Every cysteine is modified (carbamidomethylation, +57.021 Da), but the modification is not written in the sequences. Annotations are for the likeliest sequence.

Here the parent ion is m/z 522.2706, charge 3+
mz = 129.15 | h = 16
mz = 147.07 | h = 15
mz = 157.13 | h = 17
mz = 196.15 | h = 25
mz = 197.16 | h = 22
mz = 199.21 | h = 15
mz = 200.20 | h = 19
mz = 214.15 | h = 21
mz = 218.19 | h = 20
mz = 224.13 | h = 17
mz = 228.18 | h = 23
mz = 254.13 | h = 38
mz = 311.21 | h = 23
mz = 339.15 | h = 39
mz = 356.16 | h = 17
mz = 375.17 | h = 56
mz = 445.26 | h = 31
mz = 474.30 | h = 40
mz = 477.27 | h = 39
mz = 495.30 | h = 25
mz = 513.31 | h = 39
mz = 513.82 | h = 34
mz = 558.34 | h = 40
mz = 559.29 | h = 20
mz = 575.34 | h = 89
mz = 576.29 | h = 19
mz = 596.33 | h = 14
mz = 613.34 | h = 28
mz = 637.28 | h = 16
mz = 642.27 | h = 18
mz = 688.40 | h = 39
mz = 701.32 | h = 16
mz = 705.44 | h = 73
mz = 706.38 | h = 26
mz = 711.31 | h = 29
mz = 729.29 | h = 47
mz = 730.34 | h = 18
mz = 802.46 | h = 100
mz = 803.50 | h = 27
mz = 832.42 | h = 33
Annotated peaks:
  129.15 a1+ or y1-H2O+
  147.07 y1+
  200.20 y2-H2O+
  218.19 y2+
  254.13 b2+
  311.21 b3+
  356.16 b7-H2O++
  445.26 y4+
  477.27 b5-H2O+
  495.30 b5+ or b9-H2O++
  558.34 y5+
  559.29 y5+ isotope
  642.27 b6+
  688.40 y6-NH3+
  705.44 y6+
  706.38 y6+ isotope
  711.31 b7-H2O+
  729.29 b7+
  730.34 b7+ isotope
Sequences that fit:
#1 RPGPSM[Oxidation]SMFLNIAK - 99%
Theoretical neutral mass: 1563.7902 Da; Error: -0.1 ppm; Share of listed intensity explained: 44%; Bonds covered: 9 of 13; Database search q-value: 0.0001; Organism: Trichodesmium erythraeum; Observed mass: 1563.790 Da; Residues whose order the peaks leave open: R1-P2, P4-M6, N11-I12

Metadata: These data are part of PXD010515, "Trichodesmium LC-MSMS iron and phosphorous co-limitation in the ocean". The sample was obtained from Trichodesmium erythraeum IMS101. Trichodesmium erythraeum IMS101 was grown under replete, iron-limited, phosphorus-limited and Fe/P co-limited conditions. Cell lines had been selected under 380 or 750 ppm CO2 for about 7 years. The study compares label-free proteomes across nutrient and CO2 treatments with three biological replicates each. Experimental condition: strain: IMS101. Proteins were digested with trypsin. Analysis was carried out on Orbitrap Fusion. MS2 resolution: low (0.5 m/z tolerance).